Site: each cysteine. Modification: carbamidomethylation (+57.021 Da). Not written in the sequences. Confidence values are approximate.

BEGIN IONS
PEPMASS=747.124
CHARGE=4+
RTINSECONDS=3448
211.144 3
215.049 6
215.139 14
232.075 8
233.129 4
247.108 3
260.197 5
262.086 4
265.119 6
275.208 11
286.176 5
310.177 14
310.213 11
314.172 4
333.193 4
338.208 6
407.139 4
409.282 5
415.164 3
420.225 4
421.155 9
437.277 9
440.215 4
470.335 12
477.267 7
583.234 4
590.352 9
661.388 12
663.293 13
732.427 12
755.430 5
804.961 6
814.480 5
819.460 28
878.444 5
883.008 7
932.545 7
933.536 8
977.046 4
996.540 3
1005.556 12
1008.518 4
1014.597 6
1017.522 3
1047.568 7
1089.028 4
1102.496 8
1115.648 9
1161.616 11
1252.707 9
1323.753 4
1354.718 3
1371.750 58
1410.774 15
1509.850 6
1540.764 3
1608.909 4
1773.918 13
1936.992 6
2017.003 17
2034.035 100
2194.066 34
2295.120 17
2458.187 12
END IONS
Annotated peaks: 275.208 -> y2 | 477.267 -> y4 | 590.352 -> y5 | 661.388 -> y6 | 732.427 -> y7 | 819.460 -> y8 | 932.545 -> y9 | 1047.568 -> y10 | 1161.616 -> y11 | 1371.750 -> y13 | 1773.918 -> y16 | 1936.992 -> y17 | 2034.035 -> y18 | 1017.522 -> y18(2+) | 2194.066 -> y19 | 2295.120 -> y20 | 2458.187 -> y21 | 215.139 -> b2 | 1354.718 -> y13-NH3 | 2017.003 -> y18-NH3 | 1008.518 -> y18-H2O(2+) | 1089.028 -> y19-NH3(2+) | 310.213 -> b3-H2O | 211.144 -> int(PI) | 247.108 -> int(YT-H2O) | 262.086 -> int(TC) | 265.119 -> int(YT) | 286.176 -> int(TLA) | 314.172 -> int(LAE) | 421.155 -> int(CPY) | 440.215 -> int(PIND) | 663.293 -> int(PYCNK)
Top candidate: ITLAEYTCPYCNKPINDLSAALSDKK (confidence 0.99)
Modifications: only the fixed ones | Monoisotopic mass: 2984.4623 Da | Intensity explained: 69% | Bond coverage: 17 of 25 | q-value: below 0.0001 | From protein: Uncharacterized protein (FUT82_11610, A0A0B7GYN6) | Protein positions: 34-59
Probably mixed in: ACGSTGVVVSAHTSLGTWPILK, 3+, precursor 747.73. Ions: 232.075 -> b2 | 260.197 -> y2 | 470.335 -> y4 | 814.480 -> y7 | 1014.597 -> y9 | 1115.648 -> y10 | 1252.707 -> y11 | 1323.753 -> y12 | 1410.774 -> y13 | 1509.850 -> y14 | 1608.909 -> y15

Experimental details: Conditions of this sample: organism: Treponema phagedenis; material: cell pellet. Peptides were generated by digestion with trypsin. Acquired on Q Exactive.